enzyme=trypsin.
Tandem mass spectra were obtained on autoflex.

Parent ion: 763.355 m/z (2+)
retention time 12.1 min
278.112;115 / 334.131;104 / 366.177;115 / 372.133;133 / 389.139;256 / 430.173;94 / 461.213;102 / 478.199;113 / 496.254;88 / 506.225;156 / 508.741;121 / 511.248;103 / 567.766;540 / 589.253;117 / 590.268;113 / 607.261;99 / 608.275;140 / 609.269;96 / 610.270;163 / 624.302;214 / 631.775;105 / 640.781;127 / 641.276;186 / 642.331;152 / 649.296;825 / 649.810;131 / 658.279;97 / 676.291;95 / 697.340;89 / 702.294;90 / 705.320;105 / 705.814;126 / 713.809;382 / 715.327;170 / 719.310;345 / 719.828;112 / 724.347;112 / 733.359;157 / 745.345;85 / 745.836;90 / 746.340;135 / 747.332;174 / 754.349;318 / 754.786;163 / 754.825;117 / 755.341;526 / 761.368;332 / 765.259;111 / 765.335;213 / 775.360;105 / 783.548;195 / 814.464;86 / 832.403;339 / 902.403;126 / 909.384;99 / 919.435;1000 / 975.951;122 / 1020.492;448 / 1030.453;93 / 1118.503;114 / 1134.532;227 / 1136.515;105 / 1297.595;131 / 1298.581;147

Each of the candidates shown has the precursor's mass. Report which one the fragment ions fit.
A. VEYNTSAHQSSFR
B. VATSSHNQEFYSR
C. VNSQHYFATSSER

Candidate A.

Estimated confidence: 0.99
Annotation: internal-YN at 278.112; y(4)+ at 496.254; b(4)+ at 506.225; y(10)++ at 567.766; b(5)-H2O+ at 589.253; b(5)+ at 607.261; y(5)+ at 624.302; y(11)-NH3++ at 640.781; y(11)++ at 649.296; b(12)++ at 676.291; y(12)-NH3++ at 705.320; y(12)++ at 713.809; b(7)-H2O+ at 747.332; precursor-H2O++ at 754.349; y(6)+ at 761.368; b(7)+ at 765.335; y(7)+ at 832.403; b(8)+ at 902.403; y(8)+ at 919.435; y(9)+ at 1020.492; b(9)+ at 1030.453; y(10)+ at 1134.532; y(11)+ at 1297.595